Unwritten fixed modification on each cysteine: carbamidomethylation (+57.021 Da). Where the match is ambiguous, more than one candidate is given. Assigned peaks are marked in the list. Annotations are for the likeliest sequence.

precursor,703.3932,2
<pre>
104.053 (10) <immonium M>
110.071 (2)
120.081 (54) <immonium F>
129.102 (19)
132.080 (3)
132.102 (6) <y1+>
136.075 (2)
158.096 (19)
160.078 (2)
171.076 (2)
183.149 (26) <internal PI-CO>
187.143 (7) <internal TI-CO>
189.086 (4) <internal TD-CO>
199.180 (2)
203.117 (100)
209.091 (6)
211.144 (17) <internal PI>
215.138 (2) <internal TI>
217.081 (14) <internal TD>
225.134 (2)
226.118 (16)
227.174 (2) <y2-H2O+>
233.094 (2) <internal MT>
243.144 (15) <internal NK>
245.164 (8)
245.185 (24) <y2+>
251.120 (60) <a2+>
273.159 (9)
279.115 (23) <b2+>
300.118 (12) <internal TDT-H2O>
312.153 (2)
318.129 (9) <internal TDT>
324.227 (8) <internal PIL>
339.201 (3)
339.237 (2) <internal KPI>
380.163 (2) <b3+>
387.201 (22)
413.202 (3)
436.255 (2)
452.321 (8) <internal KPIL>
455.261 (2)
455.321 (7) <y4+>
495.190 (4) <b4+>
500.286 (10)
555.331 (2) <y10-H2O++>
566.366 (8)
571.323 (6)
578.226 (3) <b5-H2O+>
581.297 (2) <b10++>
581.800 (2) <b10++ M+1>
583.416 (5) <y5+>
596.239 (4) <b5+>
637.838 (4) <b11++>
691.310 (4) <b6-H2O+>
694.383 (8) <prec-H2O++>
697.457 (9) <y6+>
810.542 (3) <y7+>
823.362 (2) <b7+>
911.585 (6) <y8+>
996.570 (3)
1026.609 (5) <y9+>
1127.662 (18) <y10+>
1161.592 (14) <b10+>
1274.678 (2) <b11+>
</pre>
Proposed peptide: FMTDTINKPILL
P(correct): 99%
Theoretical neutral mass: 1404.7687 Da
Precursor error: +2.3 ppm
Explained intensity: 62%
Backbone bonds with an ion: 9 of 11
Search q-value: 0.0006
Neutral mass: 1404.772 Da
Peptide ends: one end was not made by the enzyme
Order not fixed by the main ion series: F1-M2, P9-I10

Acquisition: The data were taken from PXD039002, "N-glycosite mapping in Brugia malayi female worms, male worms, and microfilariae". organism=Brugia malayi. Recorded for this sample: material: whole worms; time: adult female; treatment: PNGase F deglycosylation in 18O water; extract: total tryptic peptides (no enrichment). The digestion used trypsin. Run on Q Exactive, fragmented with HCD.